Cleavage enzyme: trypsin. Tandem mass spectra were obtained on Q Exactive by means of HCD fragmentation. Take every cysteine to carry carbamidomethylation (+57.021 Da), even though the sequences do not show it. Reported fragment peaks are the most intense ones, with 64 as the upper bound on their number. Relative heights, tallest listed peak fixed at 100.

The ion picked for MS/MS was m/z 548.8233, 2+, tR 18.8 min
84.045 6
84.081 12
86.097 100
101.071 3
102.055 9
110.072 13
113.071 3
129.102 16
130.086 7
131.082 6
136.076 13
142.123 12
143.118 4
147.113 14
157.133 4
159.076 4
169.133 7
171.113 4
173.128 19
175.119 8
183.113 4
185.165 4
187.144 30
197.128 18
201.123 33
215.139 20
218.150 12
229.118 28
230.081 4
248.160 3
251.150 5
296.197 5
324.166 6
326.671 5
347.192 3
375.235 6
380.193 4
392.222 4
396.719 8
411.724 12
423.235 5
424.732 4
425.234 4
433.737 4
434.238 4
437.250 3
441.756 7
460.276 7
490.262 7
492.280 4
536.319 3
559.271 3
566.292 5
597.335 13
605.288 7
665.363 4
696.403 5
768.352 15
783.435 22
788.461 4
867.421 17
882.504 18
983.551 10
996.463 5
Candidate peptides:
1. ITVSVHLEAK 99%
Modified residues: none; Elemental formula: C49H85N13O15; Error: +2.9 ppm; Bond coverage: 9 of 9; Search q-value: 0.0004; Protein's organism: Acetivibrio thermocellus; Precursor neutral mass: 1095.632 Da
Peak identities:
ion	m/z
immonium E-H2O	84.045
immonium K-NH3	84.081
immonium L/I	86.097
immonium E	102.055
immonium H	110.072
y_1-H2O	129.102
y_1-NH3	130.086
y_1	147.113
a_2	187.144
b_2-H2O	197.128
y_2-NH3	201.123
b_2	215.139
y_2	218.150
int. HL	251.150
b_3-H2O	296.197
int. SVH	324.166
y_3	347.192
int. HLE	380.193
y_7++	392.222
int. VSVH	423.235
int. SVHL	437.250
y_8++	441.756
y_4	460.276
y_9++	492.280
y_5	597.335
y_6	696.403
y_7	783.435
y_8	882.504
y_9	983.551